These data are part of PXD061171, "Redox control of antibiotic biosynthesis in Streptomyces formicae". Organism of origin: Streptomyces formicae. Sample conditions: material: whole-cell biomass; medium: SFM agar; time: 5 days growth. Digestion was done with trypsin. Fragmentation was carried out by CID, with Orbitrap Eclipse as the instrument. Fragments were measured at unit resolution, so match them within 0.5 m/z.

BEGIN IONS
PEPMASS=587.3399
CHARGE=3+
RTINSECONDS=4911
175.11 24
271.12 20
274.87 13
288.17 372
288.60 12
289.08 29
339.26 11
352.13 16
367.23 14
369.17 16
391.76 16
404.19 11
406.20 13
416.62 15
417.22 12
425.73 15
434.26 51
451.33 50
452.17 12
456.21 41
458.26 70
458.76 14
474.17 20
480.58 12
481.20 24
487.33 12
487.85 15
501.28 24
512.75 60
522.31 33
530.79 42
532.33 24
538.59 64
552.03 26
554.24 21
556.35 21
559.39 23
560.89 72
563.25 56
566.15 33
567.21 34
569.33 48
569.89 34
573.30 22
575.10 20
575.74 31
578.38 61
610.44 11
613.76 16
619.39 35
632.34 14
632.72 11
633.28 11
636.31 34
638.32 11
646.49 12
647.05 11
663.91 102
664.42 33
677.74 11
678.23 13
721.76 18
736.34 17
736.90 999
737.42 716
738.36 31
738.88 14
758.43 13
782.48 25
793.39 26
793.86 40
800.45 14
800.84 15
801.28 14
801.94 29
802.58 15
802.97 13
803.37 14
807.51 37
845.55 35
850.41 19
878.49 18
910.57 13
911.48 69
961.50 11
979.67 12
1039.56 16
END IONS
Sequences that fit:
1. [+304.2071]-ELRPDVVLMDIR, probability 98%
Modified residues: a TMTpro tag on the N-terminus; Elemental formula: C71[13C]7H135N19[15N]2O22S; Precursor error: -0.5 ppm; Bonds covered: 4 of 11; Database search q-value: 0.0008; Observed mass: 1758.998 Da; Order not fixed by the main ion series: L2-D5, V6-D10
Explained peaks:
| m/z | ion |
|---|---|
| 736.90 | b10^2 |
| 288.17 | y2 |
| 663.91 | y11^2 |
| 434.26 | b1 |
| 845.55 | y7 |
| 782.48 | b4-H2O |
| 175.11 | y1 |